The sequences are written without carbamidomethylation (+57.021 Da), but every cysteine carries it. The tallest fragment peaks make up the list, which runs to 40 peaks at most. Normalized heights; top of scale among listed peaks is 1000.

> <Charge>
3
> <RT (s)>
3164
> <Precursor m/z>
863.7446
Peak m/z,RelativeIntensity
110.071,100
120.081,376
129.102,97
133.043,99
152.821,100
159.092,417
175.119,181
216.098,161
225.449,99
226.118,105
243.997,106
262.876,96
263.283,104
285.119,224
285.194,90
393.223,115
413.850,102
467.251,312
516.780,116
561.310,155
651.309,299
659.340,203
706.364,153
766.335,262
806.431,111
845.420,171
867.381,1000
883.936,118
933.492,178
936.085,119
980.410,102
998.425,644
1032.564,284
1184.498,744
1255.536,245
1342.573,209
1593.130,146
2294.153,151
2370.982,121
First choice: FPQPHVVQVSQSAWMTDEEFAR (almost certain)
Error: +0.1 ppm | Bonds covered: 12 of 21 | Neutral mass: 2588.212 Da | Residues the ladder does not order: F1-V6, V7-Q8, S10-Q11, F20-A21
Interpreted peaks: imm(H) at 110.071, imm(F) at 120.081, imm(W) at 159.092, y1 at 175.119, internal SQ at 216.098, internal PQ at 226.118, y3 at 393.223, b8^2+ at 467.251, b9^2+ at 516.780, internal PHVVQ at 561.310, y5 at 651.309, b12-NH3^2+ at 659.340, b6 at 706.364, y6 at 766.335, y7 at 867.381, b8 at 933.492, y8-H2O at 980.410, y8 at 998.425, b9 at 1032.564, y9 at 1184.498, y10 at 1255.536, y11 at 1342.573

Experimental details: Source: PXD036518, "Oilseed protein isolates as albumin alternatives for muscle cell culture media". Recorded for this sample: organism: Glycine max; material: soybean protein isolate; extract: alkaline extraction, acid precipitation, soluble at pH 7.2, ultrafiltration 3 kDa. The sample was digested using trypsin. How were the spectra acquired? On Orbitrap Exploris 480, using HCD.